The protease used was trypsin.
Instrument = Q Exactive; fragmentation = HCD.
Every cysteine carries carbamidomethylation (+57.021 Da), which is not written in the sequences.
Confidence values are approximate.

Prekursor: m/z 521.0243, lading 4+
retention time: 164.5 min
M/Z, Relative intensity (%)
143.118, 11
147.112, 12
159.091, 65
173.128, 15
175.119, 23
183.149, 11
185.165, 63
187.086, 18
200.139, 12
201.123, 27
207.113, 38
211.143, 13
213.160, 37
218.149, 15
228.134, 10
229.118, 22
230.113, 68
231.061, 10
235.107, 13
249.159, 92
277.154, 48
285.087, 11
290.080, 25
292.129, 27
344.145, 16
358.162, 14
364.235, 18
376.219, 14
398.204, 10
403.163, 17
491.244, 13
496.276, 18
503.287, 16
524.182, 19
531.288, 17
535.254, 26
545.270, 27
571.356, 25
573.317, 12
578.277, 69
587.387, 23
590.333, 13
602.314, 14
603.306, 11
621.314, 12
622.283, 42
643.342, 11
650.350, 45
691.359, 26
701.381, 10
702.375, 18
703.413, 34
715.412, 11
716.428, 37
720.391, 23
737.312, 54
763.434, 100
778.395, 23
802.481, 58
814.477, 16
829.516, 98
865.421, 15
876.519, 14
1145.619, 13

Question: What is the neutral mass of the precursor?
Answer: 2080.068 Da, calculated as (m/z − 1.00728) × 4.

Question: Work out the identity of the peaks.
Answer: y1 +K = 147.11 | y3 +TQ = 376.22 | y4 +D = 491.24 | y5 +S = 578.28 | y6 +L = 691.36 | y7 +S = 778.40 | y8 +S = 865.42 | b3 +LLH = 364.24 | b5 +PE = 590.33 | b6 +L = 703.41 | b7 +V = 802.48 | b10 +IDD = 1145.62 | b10 2+ = 573.32 | b12-H2O 2+ = 643.34

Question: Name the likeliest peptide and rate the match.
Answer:
  LLHPELVIDDASSLSDTQK 99%

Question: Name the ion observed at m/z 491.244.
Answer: Peak at m/z 491.244, assigned y4: the last 4 residues (DTQK), charge 1+.